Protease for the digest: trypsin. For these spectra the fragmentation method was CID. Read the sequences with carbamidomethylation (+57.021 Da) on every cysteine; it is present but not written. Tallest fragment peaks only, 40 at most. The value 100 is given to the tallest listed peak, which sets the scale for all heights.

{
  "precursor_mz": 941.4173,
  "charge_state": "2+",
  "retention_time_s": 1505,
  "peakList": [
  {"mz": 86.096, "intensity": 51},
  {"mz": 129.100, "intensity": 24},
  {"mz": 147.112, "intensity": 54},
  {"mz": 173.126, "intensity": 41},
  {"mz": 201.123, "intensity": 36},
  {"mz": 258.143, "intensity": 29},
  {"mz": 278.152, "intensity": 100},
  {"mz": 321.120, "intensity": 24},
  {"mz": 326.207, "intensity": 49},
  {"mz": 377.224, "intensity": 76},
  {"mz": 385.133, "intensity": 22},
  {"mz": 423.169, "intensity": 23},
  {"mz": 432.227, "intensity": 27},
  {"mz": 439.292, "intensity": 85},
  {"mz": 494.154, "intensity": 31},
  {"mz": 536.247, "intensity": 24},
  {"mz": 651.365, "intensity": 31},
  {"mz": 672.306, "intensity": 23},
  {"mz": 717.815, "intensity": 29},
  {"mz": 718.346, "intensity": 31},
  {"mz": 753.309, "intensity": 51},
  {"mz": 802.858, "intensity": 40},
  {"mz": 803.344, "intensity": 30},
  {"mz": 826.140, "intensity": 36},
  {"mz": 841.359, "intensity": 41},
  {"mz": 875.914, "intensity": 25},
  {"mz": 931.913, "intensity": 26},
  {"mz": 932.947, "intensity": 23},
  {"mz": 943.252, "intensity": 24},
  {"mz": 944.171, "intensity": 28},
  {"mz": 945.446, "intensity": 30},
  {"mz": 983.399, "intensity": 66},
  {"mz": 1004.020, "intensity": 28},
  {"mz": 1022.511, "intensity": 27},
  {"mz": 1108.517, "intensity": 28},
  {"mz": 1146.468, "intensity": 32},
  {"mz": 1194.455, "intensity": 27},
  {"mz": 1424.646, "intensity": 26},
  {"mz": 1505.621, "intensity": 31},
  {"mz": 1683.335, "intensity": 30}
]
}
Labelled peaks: {"y1 +K": 147.11, "y2 +M": 278.15, "y3 +V": 377.22, "y8": 983.40, "y9 +Y": 1146.47, "y14²⁺": 841.36, "b2 +SI": 201.12, "b3 +G": 258.14, "b13": 1505.62, "b7-H2O": 718.35, "a2": 173.13, "int GMAY": 423.17, "imm. L/I": 86.10}
First choice: SIGMAYIYPCPVDVMK, carrying a calcium ion in place of two protons (+37.947 Da) at an undetermined site
ID confidence: 40%